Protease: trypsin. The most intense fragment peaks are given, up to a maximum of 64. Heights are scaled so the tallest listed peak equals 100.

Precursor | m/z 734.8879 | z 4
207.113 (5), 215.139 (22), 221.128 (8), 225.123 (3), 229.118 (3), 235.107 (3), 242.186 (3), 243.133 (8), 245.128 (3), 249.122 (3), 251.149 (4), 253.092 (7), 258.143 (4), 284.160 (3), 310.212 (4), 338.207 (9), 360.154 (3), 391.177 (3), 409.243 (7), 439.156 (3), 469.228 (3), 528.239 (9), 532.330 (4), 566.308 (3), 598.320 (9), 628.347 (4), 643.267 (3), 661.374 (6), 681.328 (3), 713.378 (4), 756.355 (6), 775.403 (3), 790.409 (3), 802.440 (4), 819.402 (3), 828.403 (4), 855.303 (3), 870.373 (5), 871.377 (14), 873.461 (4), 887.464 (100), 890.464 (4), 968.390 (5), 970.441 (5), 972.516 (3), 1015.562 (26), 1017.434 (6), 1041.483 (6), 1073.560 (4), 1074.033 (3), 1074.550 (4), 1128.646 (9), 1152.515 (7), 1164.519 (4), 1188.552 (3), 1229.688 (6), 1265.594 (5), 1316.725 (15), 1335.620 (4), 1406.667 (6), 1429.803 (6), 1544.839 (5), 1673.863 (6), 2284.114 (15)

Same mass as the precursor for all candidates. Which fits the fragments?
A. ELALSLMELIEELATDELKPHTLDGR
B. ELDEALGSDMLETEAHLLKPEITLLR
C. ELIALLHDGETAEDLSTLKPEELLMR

Best fit: C
Matches (b and y ions) = 2 for A, 2 for B and 14 for C.

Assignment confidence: 99%
Assigned peaks:
- 215.139: a_2
- 225.123: b_2-H2O
- 229.118: int(DL)
- 242.186: int(LK)
- 243.133: b_2
- 251.149: int(LH)
- 253.092: int(HD)
- 338.207: b_3-H2O
- 409.243: b_4-H2O
- 439.156: int(HDGE)
- 469.228: int(PEEL)
- 532.330: y_4
- 661.374: y_5
- 790.409: y_6
- 887.464: y_7
- 1015.562: y_8
- 1073.560: b_10-H2O
- 1074.033: y_19++
- 1128.646: y_9
- 1229.688: y_10
- 1316.725: y_11
- 1429.803: y_12
- 1544.839: y_13
- 1673.863: y_14
- 2284.114: y_20